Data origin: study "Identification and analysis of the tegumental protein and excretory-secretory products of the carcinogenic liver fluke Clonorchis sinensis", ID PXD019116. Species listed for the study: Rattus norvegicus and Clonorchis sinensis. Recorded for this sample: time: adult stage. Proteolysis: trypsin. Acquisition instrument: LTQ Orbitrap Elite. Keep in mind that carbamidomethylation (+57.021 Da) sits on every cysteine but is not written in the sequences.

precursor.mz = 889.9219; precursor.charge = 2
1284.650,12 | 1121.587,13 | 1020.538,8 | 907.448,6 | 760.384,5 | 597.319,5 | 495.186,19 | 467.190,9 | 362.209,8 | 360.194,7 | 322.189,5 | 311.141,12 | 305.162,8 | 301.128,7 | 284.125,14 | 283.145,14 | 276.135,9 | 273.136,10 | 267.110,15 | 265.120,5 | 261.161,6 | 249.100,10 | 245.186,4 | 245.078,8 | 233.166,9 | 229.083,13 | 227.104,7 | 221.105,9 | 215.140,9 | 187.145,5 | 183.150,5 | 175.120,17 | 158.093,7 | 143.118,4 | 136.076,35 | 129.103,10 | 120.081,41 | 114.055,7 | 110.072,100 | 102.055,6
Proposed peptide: [Acetyl]-ADEHYTLFYFQFR
Estimated confidence: 99%
Modifications: acetylation on the N-terminus
Molecular formula: C86H111N19O23
Calculated monoisotopic mass: 1777.8100 Da
Backbone bonds with an ion: 10 of 12
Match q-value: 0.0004
Source protein: glutathione transferase (CSKR_106968, O97096)
Species: Clonorchis sinensis
Measured neutral mass: 1777.829 Da
Order taken from the database: E3-H4, F10-Q11
Fragment ions:
ion	m/z
Imm-E	102.055
Imm-H	110.072
b1	114.055
Imm-F	120.081
Imm-Y	136.076
y1-NH3	158.093
y1	175.120
int TL-CO	187.145
int TL	215.140
b2	229.083
int LF-CO	233.166
int DE	245.078
int EH-H2O	249.100
int LF	261.161
int YT	265.120
int EH	267.110
int FQ	276.135
int FY-CO	283.145
y2-NH3	305.162
int FY	311.141
y2	322.189
int TLF	362.209
a4	467.190
b4	495.186
y4	597.319
y5	760.384
y6	907.448
y7	1020.538
y8	1121.587
y9	1284.650